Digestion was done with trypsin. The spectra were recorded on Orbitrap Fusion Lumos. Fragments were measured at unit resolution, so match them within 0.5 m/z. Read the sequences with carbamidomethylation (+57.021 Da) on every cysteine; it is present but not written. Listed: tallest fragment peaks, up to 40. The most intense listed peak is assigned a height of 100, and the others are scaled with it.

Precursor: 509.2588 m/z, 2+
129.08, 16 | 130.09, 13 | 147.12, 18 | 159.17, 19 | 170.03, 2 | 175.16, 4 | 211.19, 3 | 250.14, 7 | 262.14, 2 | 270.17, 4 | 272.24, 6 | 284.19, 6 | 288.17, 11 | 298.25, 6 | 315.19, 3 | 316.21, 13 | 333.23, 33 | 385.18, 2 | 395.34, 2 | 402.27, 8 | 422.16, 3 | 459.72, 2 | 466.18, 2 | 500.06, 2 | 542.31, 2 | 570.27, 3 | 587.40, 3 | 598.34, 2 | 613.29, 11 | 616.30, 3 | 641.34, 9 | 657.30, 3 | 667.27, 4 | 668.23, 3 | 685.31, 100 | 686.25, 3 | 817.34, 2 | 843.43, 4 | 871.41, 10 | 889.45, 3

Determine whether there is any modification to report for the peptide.
No, nothing to report.

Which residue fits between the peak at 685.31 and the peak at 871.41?
The spacing of 186.10 matches tryptophan (W), whose residue mass is 186.08.

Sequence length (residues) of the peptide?
Peptide length = 9 residues.

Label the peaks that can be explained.
y2 +WK 333.23
y5 +PAD 616.30
b2 +SS 175.16
b4 +AR 402.27
b6 +PA 570.27
b7 +D 685.31
b8 +W 871.41
y1-H2O 129.08
y2-H2O 315.19
y2-NH3 316.21
y5-H2O 598.34
b4-NH3 385.18
b7-H2O 667.27
a6 542.31
a7 657.30
y1 or a2 147.12
immonium W 159.17
b7 M+1 686.25

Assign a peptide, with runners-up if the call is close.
{"SSARPADWK": "secure, 99%"}

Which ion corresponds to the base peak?
You are looking at b7 at m/z 685.31, which corresponds to the first 7 residues (SSARPAD), charge 1+.

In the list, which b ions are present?
b2, b4, b6, b7 and b8.

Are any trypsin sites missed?
No.

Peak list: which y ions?
y2 and y5.